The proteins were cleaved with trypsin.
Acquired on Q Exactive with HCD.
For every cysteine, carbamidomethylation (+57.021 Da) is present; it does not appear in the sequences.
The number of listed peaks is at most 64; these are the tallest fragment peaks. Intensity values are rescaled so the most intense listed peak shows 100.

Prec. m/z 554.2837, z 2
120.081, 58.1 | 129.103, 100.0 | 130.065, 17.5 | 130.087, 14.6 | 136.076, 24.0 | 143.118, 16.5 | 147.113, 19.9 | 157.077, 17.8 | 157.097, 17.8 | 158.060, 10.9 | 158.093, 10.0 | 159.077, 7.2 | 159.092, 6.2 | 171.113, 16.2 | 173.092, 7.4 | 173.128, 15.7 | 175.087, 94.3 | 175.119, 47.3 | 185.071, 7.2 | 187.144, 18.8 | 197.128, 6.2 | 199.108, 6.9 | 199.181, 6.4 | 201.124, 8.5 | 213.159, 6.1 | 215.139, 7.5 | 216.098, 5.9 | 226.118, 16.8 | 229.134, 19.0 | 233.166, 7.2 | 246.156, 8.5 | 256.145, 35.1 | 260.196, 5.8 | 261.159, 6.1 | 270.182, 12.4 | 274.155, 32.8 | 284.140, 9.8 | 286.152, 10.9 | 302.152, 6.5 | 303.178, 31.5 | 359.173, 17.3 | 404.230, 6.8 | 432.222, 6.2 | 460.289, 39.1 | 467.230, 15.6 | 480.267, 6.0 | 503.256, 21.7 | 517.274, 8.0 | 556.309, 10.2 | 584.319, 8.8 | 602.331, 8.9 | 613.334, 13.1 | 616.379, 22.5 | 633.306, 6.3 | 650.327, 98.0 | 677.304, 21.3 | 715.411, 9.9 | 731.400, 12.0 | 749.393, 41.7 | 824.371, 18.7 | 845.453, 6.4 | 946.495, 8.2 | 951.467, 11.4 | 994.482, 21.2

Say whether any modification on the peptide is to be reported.
No, none.

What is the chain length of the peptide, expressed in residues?
9 amino acid residues.

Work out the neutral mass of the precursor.
1106.553 Da. Working: subtract the proton mass 1.00728 from the m/z, then multiply by 2.

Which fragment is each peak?
175.119 y1 +R, 517.274 y4 +NVE, 677.304 y5 +C, 824.371 y6 +F, 994.482 y8 +GL, 171.113 b2 +IG, 158.093 y1-NH3, 286.152 y2-H2O, 143.118 a2, 120.081 imm F

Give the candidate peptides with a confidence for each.
IGLFCNVER (99%)

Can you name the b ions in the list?
b2.

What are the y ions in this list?
y1, y4, y5, y6 and y8.